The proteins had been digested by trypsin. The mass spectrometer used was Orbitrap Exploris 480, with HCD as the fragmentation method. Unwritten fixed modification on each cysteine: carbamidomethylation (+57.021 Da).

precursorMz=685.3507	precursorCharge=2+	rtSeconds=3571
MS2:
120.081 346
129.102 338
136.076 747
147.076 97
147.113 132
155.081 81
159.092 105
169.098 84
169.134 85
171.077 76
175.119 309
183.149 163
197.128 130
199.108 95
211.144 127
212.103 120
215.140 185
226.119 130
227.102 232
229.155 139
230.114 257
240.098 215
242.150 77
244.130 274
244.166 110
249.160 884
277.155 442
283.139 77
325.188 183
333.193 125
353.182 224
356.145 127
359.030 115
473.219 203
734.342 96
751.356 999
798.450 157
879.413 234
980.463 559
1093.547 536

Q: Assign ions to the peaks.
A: 175.119: y1; 751.356: y6; 879.413: y7; 980.463: y8; 1093.547: y9; 277.155: b2; 249.160: a2; 197.128: internal LT-H2O; 212.103: internal PN; 215.140: internal LT; 226.119: internal QP; 230.114: internal TQ; 136.076: immonium Y

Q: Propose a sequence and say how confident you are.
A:
#1 YILTQPNMYAR, 0.99

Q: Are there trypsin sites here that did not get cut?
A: None were missed.

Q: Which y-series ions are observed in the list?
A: y1, y6, y7, y8 and y9.

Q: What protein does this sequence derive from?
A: Oxysterol-binding protein OBPa (OSH6, A0ABP0D5V1, Sporothrix epigloea), residues 209 to 219.